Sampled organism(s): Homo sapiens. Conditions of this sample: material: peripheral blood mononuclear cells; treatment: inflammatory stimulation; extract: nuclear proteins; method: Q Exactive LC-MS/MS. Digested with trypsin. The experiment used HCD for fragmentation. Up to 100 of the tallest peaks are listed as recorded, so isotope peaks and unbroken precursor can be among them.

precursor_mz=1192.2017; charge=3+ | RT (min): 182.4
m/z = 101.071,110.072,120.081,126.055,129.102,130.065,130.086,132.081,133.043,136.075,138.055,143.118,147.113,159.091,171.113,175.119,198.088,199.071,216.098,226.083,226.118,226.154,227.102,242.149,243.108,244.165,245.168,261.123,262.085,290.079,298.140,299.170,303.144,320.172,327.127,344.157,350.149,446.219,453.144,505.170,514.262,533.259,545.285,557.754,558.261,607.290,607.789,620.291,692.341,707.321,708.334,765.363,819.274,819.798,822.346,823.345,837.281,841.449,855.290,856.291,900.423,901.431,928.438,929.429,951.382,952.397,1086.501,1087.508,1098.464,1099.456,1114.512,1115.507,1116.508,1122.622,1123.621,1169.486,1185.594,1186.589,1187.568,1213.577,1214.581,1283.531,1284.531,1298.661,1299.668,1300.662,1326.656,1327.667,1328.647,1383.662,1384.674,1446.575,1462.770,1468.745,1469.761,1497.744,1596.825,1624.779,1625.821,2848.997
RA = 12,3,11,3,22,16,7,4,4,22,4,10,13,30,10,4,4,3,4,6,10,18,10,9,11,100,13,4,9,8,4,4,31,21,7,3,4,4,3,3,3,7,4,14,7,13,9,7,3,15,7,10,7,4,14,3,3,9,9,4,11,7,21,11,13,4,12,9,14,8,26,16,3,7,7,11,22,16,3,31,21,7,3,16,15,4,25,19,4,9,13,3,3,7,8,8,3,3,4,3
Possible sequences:
  YRPQYGYWVIGLQNTC[Carbamidomethyl]EYNAFEDSSSSDPK | very high, 99%
Mods: carbamidomethylation on C16 | Theoretical neutral mass: 3573.5783 Da | Precursor mass error: +1.4 ppm | Intensity explained: 74% | Backbone bonds with an ion: 21 of 29 | Protein: E3 ubiquitin-protein ligase TRIM22 (TRIM22, Q8IYM9) | Organism: Homo sapiens
Annotated peaks:
101.071: immonium Q
120.081: immonium F
129.102: y1-H2O
130.086: y1-NH3
133.043: immonium C(cam)
136.075: immonium Y
143.118: int(IG-CO)
147.113: y1
159.091: immonium W
171.113: int(IG)
198.088: int(NT-H2O)
216.098: int(NT)
226.118: int(PQ)
226.154: y2-H2O
242.149: int(LQ)
243.108: int(QN)
244.165: y2
245.168: y2 M+1
262.085: int(TC[Carbamidomethyl])
290.079: int(C[Carbamidomethyl]E)
299.170: int(GLQ)
303.144: b2-NH3
320.172: b2
344.157: int(QNT)
350.149: int(YW)
446.219: y4
453.144: int(C[Carbamidomethyl]EY)
505.170: int(NTC[Carbamidomethyl]E)
533.259: y5
545.285: b4
557.754: b8++
558.261: b8++ M+1
607.290: b9++
607.789: b9++ M+1
620.291: y6
692.341: b11++
707.321: y7
708.334: b5
765.363: b6
822.346: y8
823.345: y8 M+1
928.438: b7
951.382: y9
1098.464: y10
1114.512: b8
1115.507: b8 M+1
1116.508: b8 M+2
1169.486: y11
1213.577: b9
1214.581: b9 M+1
1283.531: y12
1284.531: y12 M+1
1298.661: a10
1299.668: a10 M+1
1300.662: a10 M+2
1326.656: b10
1327.667: b10 M+1
1383.662: b11
1384.674: b11 M+1
1446.575: y13